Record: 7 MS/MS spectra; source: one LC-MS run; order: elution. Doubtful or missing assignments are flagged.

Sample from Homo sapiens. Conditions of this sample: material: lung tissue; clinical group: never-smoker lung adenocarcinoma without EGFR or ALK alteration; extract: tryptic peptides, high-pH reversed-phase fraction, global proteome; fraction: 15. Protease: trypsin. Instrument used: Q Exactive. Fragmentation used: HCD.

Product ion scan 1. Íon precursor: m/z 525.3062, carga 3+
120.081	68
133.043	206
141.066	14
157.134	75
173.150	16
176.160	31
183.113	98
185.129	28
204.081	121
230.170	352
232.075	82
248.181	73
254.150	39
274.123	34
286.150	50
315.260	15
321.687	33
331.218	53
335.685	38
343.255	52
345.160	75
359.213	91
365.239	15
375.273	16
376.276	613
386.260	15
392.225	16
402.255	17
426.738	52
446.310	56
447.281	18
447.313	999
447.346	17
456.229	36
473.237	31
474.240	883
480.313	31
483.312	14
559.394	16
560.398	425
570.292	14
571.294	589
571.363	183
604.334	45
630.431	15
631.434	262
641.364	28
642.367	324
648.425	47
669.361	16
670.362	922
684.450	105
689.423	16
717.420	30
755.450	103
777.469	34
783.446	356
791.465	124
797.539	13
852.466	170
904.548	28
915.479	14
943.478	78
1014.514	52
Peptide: [TMT6plex]-EDPVLC[Carbamidomethyl]ALAK[TMT6plex]
Reliability: near certain
Explained peaks:
120.081	68 [n/a]
133.043	206 [immonium C(cam)]
141.066	14 [n/a]
157.134	75 [internal AL-CO]
173.150	16 [n/a]
176.160	31 [n/a]
183.113	98 [n/a]
185.129	28 [internal AL]
204.081	121 [internal C[Carbamidomethyl]A-CO]
230.170	352 [tag ion]
232.075	82 [internal C[Carbamidomethyl]A]
248.181	73 [n/a]
254.150	39 [n/a]
274.123	34 [internal LC[Carbamidomethyl]]
286.150	50 [n/a]
315.260	15 [n/a]
321.687	33 [n/a]
331.218	53 [a1]
335.685	38 [n/a]
343.255	52 [n/a]
345.160	75 [internal LC[Carbamidomethyl]A]
359.213	91 [b1]
365.239	15 [n/a]
375.273	16 [n/a]
376.276	613 [y1]
386.260	15 [n/a]
392.225	16 [n/a]
402.255	17 [n/a]
426.738	52 [n/a]
446.310	56 [n/a]
447.281	18 [n/a]
447.313	999 [y2]
447.346	17 [n/a]
456.229	36 [b2-H2O]
473.237	31 [n/a]
474.240	883 [b2]
480.313	31 [n/a]
483.312	14 [n/a]
559.394	16 [n/a]
560.398	425 [y3]
570.292	14 [n/a]
571.294	589 [b3]
571.363	183 [n/a]
604.334	45 [n/a]
630.431	15 [n/a]
631.434	262 [y4]
641.364	28 [n/a]
642.367	324 [a4]
648.425	47 [n/a]
669.361	16 [n/a]
670.362	922 [b4]
684.450	105 [n/a]
689.423	16 [n/a]
717.420	30 [n/a]
755.450	103 [a5]
777.469	34 [n/a]
783.446	356 [b5]
791.465	124 [y5]
797.539	13 [n/a]
852.466	170 [n/a]
904.548	28 [y6]
915.479	14 [a6]
943.478	78 [b6]
1014.514	52 [b7]

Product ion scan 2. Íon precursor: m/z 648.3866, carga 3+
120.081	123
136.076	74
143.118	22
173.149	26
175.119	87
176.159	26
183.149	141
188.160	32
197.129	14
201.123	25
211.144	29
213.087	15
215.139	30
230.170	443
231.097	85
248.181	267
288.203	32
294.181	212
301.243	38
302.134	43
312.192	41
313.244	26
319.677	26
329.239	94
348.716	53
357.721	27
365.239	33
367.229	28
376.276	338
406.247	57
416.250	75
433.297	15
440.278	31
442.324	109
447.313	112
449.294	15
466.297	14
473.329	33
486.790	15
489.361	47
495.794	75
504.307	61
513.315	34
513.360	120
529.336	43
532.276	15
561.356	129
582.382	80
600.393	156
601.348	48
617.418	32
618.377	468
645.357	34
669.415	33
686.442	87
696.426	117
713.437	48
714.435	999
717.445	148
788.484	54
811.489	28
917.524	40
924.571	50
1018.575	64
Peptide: [TMT6plex]-VLASNPITEAVGNAK[TMT6plex] with an M+1 precursor
Reliability: near certain
Explained peaks:
120.081	123 [n/a]
136.076	74 [n/a]
143.118	22 [n/a]
173.149	26 [n/a]
175.119	87 [n/a]
176.159	26 [n/a]
183.149	141 [internal PI-CO]
188.160	32 [n/a]
197.129	14 [internal IT-H2O]
201.123	25 [n/a]
211.144	29 [internal PI]
213.087	15 [internal TE-H2O]
215.139	30 [internal IT]
230.170	443 [tag ion]
231.097	85 [internal TE]
248.181	267 [n/a]
288.203	32 [n/a]
294.181	212 [internal PIT-H2O]
301.243	38 [a1]
302.134	43 [internal TEA]
312.192	41 [internal PIT]
313.244	26 [n/a]
319.677	26 [n/a]
329.239	94 [b1]
348.716	53 [n/a]
357.721	27 [n/a]
365.239	33 [n/a]
367.229	28 [n/a]
376.276	338 [y1]
406.247	57 [n/a]
416.250	75 [n/a]
433.297	15 [n/a]
440.278	31 [n/a]
442.324	109 [b2]
447.313	112 [y2]
449.294	15 [n/a]
466.297	14 [n/a]
473.329	33 [n/a]
486.790	15 [n/a]
489.361	47 [n/a]
495.794	75 [n/a]
504.307	61 [n/a]
513.315	34 [n/a]
513.360	120 [b3]
529.336	43 [n/a]
532.276	15 [n/a]
561.356	129 [y3]
582.382	80 [b4-H2O]
600.393	156 [b4]
601.348	48 [y4-NH3]
617.418	32 [n/a]
618.377	468 [y4]
645.357	34 [n/a]
669.415	33 [n/a]
686.442	87 [a5]
696.426	117 [b5-H2O]
713.437	48 [n/a]
714.435	999 [b5]
717.445	148 [y5]
788.484	54 [y6]
811.489	28 [b6]
917.524	40 [y7]
924.571	50 [b7]
1018.575	64 [y8]

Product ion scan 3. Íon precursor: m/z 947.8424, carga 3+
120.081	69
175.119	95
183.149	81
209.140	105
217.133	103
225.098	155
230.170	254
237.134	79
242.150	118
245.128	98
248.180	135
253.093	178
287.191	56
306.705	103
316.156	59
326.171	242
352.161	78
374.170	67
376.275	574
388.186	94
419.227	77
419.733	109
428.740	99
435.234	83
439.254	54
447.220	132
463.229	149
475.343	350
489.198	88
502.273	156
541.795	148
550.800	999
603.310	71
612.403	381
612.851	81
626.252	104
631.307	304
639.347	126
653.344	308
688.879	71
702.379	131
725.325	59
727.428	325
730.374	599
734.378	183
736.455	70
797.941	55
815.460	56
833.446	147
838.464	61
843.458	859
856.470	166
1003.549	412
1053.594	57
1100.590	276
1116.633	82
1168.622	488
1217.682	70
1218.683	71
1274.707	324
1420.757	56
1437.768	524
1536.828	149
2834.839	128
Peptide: [TMT6plex]-GC[Carbamidomethyl]P[Oxidation]AVLPIDHVYGTLGIVGATTTQR
Reliability: likely
Explained peaks:
120.081	69 [n/a]
175.119	95 [y1]
183.149	81 [n/a]
209.140	105 [internal HV-CO]
217.133	103 [n/a]
225.098	155 [internal DH-CO]
230.170	254 [tag ion]
237.134	79 [internal HV]
242.150	118 [n/a]
245.128	98 [n/a]
248.180	135 [n/a]
253.093	178 [internal DH]
287.191	56 [b1]
306.705	103 [n/a]
316.156	59 [n/a]
326.171	242 [internal PID]
352.161	78 [internal DHV]
374.170	67 [n/a]
376.275	574 [n/a]
388.186	94 [n/a]
419.227	77 [a2]
419.733	109 [n/a]
428.740	99 [n/a]
435.234	83 [n/a]
439.254	54 [internal LPID]
447.220	132 [b2]
463.229	149 [internal PIDH]
475.343	350 [n/a]
489.198	88 [n/a]
502.273	156 [n/a]
541.795	148 [n/a]
550.800	999 [n/a]
603.310	71 [a4]
612.403	381 [n/a]
612.851	81 [n/a]
626.252	104 [n/a]
631.307	304 [b4]
639.347	126 [n/a]
653.344	308 [b10(2+)]
688.879	71 [n/a]
702.379	131 [a5]
725.325	59 [n/a]
727.428	325 [n/a]
730.374	599 [b5]
734.378	183 [y7]
736.455	70 [n/a]
797.941	55 [n/a]
815.460	56 [a6]
833.446	147 [y8]
838.464	61 [n/a]
843.458	859 [b6]
856.470	166 [n/a]
1003.549	412 [y10]
1053.594	57 [b8]
1100.590	276 [n/a]
1116.633	82 [y11]
1168.622	488 [b9]
1217.682	70 [y12]
1218.683	71 [y12+i]
1274.707	324 [y13]
1420.757	56 [n/a]
1437.768	524 [y14]
1536.828	149 [y15]
2834.839	128 [n/a]

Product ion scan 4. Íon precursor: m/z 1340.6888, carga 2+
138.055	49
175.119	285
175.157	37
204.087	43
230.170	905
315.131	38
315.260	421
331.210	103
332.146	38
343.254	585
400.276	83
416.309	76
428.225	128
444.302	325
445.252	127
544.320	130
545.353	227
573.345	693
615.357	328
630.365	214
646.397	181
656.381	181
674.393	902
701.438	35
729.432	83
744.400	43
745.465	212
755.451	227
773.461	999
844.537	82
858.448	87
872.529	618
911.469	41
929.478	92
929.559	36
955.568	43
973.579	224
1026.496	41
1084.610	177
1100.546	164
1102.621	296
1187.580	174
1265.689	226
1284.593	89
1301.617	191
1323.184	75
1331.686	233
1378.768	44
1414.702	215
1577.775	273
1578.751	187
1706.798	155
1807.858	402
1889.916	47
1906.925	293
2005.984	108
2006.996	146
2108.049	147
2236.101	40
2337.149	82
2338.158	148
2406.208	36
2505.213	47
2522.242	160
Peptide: [TMT6plex]-LTETVVTEYLNSGNANEAVNGVR with an M+1 precursor
Reliability: near certain
Explained peaks:
138.055	49 [n/a]
175.119	285 [y1]
175.157	37 [n/a]
204.087	43 [n/a]
230.170	905 [tag ion]
315.131	38 [internal ANE]
315.260	421 [a1]
331.210	103 [y3]
332.146	38 [internal TET]
343.254	585 [b1]
400.276	83 [n/a]
416.309	76 [a2]
428.225	128 [y4-NH3]
444.302	325 [b2]
445.252	127 [y4]
544.320	130 [y5]
545.353	227 [a3]
573.345	693 [b3]
615.357	328 [y6]
630.365	214 [n/a]
646.397	181 [a4]
656.381	181 [b4-H2O]
674.393	902 [b4]
701.438	35 [n/a]
729.432	83 [n/a]
744.400	43 [y7]
745.465	212 [a5]
755.451	227 [b5-H2O]
773.461	999 [b5]
844.537	82 [a6]
858.448	87 [y8]
872.529	618 [b6]
911.469	41 [y9-H2O]
929.478	92 [y9]
929.559	36 [n/a]
955.568	43 [b7-H2O]
973.579	224 [b7]
1026.496	41 [y10-NH3]
1084.610	177 [b8-H2O]
1100.546	164 [y11]
1102.621	296 [b8]
1187.580	174 [y12]
1265.689	226 [b9]
1284.593	89 [y13-NH3]
1301.617	191 [y13]
1323.184	75 [n/a]
1331.686	233 [precursor-NH3(2+)]
1378.768	44 [b10]
1414.702	215 [y14]
1577.775	273 [y15]
1578.751	187 [n/a]
1706.798	155 [y16]
1807.858	402 [y17]
1889.916	47 [y18-NH3]
1906.925	293 [y18]
2005.984	108 [y19]
2006.996	146 [y19+i]
2108.049	147 [n/a]
2236.101	40 [y21]
2337.149	82 [y22]
2338.158	148 [y22+i]
2406.208	36 [b21]
2505.213	47 [n/a]
2522.242	160 [n/a]

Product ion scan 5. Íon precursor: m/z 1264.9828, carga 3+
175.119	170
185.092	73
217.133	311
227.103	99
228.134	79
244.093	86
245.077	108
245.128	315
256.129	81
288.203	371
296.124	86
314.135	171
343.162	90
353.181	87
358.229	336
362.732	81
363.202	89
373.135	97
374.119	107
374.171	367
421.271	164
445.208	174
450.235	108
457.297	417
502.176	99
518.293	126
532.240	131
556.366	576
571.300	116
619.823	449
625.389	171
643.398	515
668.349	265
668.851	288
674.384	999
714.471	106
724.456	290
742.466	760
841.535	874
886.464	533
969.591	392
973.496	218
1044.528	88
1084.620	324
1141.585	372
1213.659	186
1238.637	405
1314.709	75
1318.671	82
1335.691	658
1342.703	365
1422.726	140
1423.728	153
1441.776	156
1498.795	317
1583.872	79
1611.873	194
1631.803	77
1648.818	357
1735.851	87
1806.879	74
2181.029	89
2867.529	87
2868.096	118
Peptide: [TMT6plex]-QVVSVVQDEEVGLPFEASPESPPPASPDGVTEIR with an M+2 precursor
Reliability: near certain
Explained peaks:
175.119	170 [y1]
185.092	73 [internal SP]
217.133	311 [internal PF-CO]
227.103	99 [internal PE]
228.134	79 [internal VQ]
244.093	86 [internal QD]
245.077	108 [internal DE]
245.128	315 [internal PF]
256.129	81 [internal ASP]
288.203	371 [y2]
296.124	86 [internal SPE-H2O]
314.135	171 [internal SPE]
343.162	90 [internal VQD]
353.181	87 [internal PPAS]
358.229	336 [b1]
362.732	81 [n/a]
363.202	89 [internal PPPA]
373.135	97 [internal QDE]
374.119	107 [internal DEE]
374.171	367 [internal PFE]
421.271	164 [n/a]
445.208	174 [internal PFEA]
450.235	108 [internal PPPAS]
457.297	417 [b2]
502.176	99 [internal QDEE]
518.293	126 [y4]
532.240	131 [internal PFEAS]
556.366	576 [b3]
571.300	116 [y11(2+)]
619.823	449 [y12(2+)]
625.389	171 [b4-H2O]
643.398	515 [b4]
668.349	265 [y13(2+)]
668.851	288 [y13(2+)+i]
674.384	999 [y6]
714.471	106 [a5]
724.456	290 [b5-H2O]
742.466	760 [b5]
841.535	874 [b6]
886.464	533 [y8]
969.591	392 [b7]
973.496	218 [y9]
1044.528	88 [y10]
1084.620	324 [b8]
1141.585	372 [y11]
1213.659	186 [b9]
1238.637	405 [y12]
1314.709	75 [a10]
1318.671	82 [y13-NH3]
1335.691	658 [y13]
1342.703	365 [b10]
1422.726	140 [y14]
1423.728	153 [y14+i]
1441.776	156 [b11]
1498.795	317 [b12]
1583.872	79 [n/a]
1611.873	194 [b13]
1631.803	77 [y16-NH3]
1648.818	357 [y16]
1735.851	87 [y17]
1806.879	74 [y18]
2181.029	89 [n/a]
2867.529	87 [n/a]
2868.096	118 [n/a]

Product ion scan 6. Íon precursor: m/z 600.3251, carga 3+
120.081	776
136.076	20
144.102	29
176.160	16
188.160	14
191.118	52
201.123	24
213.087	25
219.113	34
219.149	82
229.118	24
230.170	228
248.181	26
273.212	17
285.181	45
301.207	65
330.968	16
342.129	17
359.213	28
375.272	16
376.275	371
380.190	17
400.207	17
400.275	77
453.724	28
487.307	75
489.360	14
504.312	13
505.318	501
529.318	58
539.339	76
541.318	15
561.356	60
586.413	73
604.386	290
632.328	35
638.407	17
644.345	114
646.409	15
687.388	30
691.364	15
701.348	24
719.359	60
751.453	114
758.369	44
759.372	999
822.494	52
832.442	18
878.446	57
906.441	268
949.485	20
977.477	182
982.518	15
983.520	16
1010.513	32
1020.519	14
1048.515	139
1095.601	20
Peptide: [TMT6plex]-AVEDDFVEMRK[TMT6plex] with an M+2 precursor
Reliability: near certain
Explained peaks:
120.081	776 [immonium F]
136.076	20 [n/a]
144.102	29 [n/a]
176.160	16 [n/a]
188.160	14 [n/a]
191.118	52 [n/a]
201.123	24 [internal VE-CO]
213.087	25 [n/a]
219.113	34 [n/a]
219.149	82 [n/a]
229.118	24 [internal VE]
230.170	228 [tag ion]
248.181	26 [n/a]
273.212	17 [a1]
285.181	45 [n/a]
301.207	65 [b1]
330.968	16 [n/a]
342.129	17 [n/a]
359.213	28 [n/a]
375.272	16 [n/a]
376.275	371 [y1]
380.190	17 [n/a]
400.207	17 [n/a]
400.275	77 [b2]
453.724	28 [n/a]
487.307	75 [n/a]
489.360	14 [n/a]
504.312	13 [n/a]
505.318	501 [n/a]
529.318	58 [b3]
539.339	76 [n/a]
541.318	15 [n/a]
561.356	60 [n/a]
586.413	73 [n/a]
604.386	290 [n/a]
632.328	35 [n/a]
638.407	17 [n/a]
644.345	114 [b4]
646.409	15 [n/a]
687.388	30 [n/a]
691.364	15 [n/a]
701.348	24 [n/a]
719.359	60 [n/a]
751.453	114 [n/a]
758.369	44 [n/a]
759.372	999 [b5]
822.494	52 [n/a]
832.442	18 [n/a]
878.446	57 [a6]
906.441	268 [b6]
949.485	20 [n/a]
977.477	182 [n/a]
982.518	15 [n/a]
983.520	16 [n/a]
1010.513	32 [n/a]
1020.519	14 [n/a]
1048.515	139 [n/a]
1095.601	20 [n/a]

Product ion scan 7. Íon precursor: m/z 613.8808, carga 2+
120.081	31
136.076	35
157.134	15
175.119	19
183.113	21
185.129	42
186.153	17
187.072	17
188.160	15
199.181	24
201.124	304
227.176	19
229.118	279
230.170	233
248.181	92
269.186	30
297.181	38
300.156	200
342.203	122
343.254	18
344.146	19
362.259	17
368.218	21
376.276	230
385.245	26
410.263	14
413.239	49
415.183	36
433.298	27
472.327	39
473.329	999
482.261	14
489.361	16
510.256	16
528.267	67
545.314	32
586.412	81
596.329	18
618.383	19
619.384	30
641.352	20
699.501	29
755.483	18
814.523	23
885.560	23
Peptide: DILADLIPK[TMT6plex]
Reliability: near certain
Explained peaks:
120.081	31 [n/a]
136.076	35 [n/a]
157.134	15 [internal LA-CO]
175.119	19 [n/a]
183.113	21 [n/a]
185.129	42 [internal LA]
186.153	17 [n/a]
187.072	17 [internal AD]
188.160	15 [n/a]
199.181	24 [internal IL-CO]
201.124	304 [a2]
227.176	19 [internal IL]
229.118	279 [b2]
230.170	233 [tag ion]
248.181	92 [n/a]
269.186	30 [n/a]
297.181	38 [n/a]
300.156	200 [internal LAD]
342.203	122 [b3]
343.254	18 [n/a]
344.146	19 [n/a]
362.259	17 [n/a]
368.218	21 [n/a]
376.276	230 [y1]
385.245	26 [a4]
410.263	14 [n/a]
413.239	49 [b4]
415.183	36 [n/a]
433.298	27 [n/a]
472.327	39 [n/a]
473.329	999 [y2]
482.261	14 [n/a]
489.361	16 [n/a]
510.256	16 [b5-H2O]
528.267	67 [b5]
545.314	32 [n/a]
586.412	81 [y3]
596.329	18 [n/a]
618.383	19 [n/a]
619.384	30 [n/a]
641.352	20 [b6]
699.501	29 [y4]
755.483	18 [n/a]
814.523	23 [y5]
885.560	23 [y6]